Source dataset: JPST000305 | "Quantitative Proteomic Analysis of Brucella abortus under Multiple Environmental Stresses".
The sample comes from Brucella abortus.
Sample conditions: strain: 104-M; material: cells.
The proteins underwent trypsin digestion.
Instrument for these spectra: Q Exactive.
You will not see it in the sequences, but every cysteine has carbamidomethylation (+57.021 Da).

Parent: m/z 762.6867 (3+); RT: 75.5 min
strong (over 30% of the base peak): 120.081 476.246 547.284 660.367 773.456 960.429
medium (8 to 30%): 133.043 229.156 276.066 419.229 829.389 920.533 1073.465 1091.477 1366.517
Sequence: ALGGGCELAMMCDFIIAGSNAK [probable]
Mods: only the fixed ones
Mass error: +3.1 ppm
Explained intensity: 97%
Bond coverage: 9 of 21
Protein: enoyl-CoA hydratase (BruAb1_2157, Q57A82)
Protein positions: 105-126
Observed mass: 2285.038 Da
Specificity: one end was not made by the enzyme
Order not shown by the fragments: A1-A9, C12-D13, S19-K22
Fragment assignments: 120.081 imm(F) | 133.043 imm(C(cam)) | 276.066 CD internal | 419.229 y4 | 476.246 y5 | 547.284 y6 | 660.367 y7 | 773.456 y8 | 829.389 b9 | 920.533 y9 | 960.429 b10 | 1073.465 b11-H2O | 1091.477 b11 | 1366.517 b13